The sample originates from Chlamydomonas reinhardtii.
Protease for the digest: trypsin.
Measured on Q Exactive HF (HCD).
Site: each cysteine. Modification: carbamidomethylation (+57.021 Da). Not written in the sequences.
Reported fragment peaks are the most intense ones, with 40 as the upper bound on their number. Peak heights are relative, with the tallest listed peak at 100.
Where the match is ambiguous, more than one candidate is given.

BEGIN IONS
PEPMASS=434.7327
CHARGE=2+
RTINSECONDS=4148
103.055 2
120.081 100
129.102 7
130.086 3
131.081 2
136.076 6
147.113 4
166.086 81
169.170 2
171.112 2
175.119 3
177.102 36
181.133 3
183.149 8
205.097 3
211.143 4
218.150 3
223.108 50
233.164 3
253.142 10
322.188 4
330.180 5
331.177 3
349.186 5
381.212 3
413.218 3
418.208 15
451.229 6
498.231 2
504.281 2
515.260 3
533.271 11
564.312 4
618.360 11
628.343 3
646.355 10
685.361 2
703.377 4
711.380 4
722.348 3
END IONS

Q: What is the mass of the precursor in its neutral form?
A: Multiplying (m/z − 1.00728) by 2 gives a neutral mass of 867.451 Da.

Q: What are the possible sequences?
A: KGYSPIGF
Posterior probability: 95%

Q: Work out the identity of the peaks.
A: 120.081 immonium F, 136.076 immonium Y, 166.086 y1, 171.112 internal-IG, 183.149 internal-PI-CO, 205.097 y2-H2O, 211.143 internal-PI, 223.108 y2, 331.177 b3-H2O, 349.186 b3, 418.208 b4-H2O, 515.260 b5-H2O, 533.271 b5, 618.360 a6, 628.343 b6-H2O, 646.355 b6, 685.361 b7-H2O, 703.377 b7, 722.348 y7-H2O